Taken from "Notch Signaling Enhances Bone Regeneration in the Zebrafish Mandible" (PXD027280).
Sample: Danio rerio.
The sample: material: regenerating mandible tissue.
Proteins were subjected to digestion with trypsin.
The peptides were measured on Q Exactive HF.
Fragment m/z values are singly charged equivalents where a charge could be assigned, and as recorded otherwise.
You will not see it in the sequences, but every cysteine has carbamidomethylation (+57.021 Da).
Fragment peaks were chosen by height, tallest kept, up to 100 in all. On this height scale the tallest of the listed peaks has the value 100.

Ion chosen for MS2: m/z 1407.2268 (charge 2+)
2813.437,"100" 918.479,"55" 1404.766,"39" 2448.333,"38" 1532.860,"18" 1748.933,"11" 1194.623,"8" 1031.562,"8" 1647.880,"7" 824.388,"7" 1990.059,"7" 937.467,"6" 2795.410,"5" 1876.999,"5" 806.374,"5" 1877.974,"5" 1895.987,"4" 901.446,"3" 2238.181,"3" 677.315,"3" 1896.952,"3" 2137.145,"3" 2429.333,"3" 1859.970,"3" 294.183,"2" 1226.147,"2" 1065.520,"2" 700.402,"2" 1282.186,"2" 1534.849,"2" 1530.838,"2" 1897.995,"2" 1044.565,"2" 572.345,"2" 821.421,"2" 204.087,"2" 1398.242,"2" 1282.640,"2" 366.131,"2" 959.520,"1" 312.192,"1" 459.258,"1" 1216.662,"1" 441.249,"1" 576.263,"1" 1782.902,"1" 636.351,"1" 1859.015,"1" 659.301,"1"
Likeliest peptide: SYDPLTFIQTDKPIYIPGQTVNFR 0.99
PTMs: none; Intensity explained: 93%; Bond coverage: 15 of 23; Taxon: Danio rerio
Fragment assignments: 636.351 (y5), 821.421 (y7), 918.479 (y8), 1031.562 (y9), 1194.623 (y10), 1404.766 (y12), 1532.860 (y13), 1647.880 (y14), 1748.933 (y15), 1876.999 (y16), 1990.059 (y17), 2137.145 (y18), 2238.181 (y19), 2448.333 (y21), 1282.186 (y22²⁺), 366.131 (b3), 576.263 (b5), 677.315 (b6), 824.388 (b7), 937.467 (b8), 1065.520 (b9), 1782.902 (b15), 1895.987 (b16), 901.446 (y8-NH3), 1859.015 (y16-H2O), 1859.970 (y16-NH3), 659.301 (b6-H2O), 806.374 (b7-H2O), 1877.974 (b16-H2O), 1398.242 (p-H2O²⁺), 2813.437 (p), 294.183 (int(PLT-H2O)), 312.192 (int(PLT)), 459.258 (int(PLTF)), 572.345 (int(PLTFI)), 700.402 (int(PLTFIQ))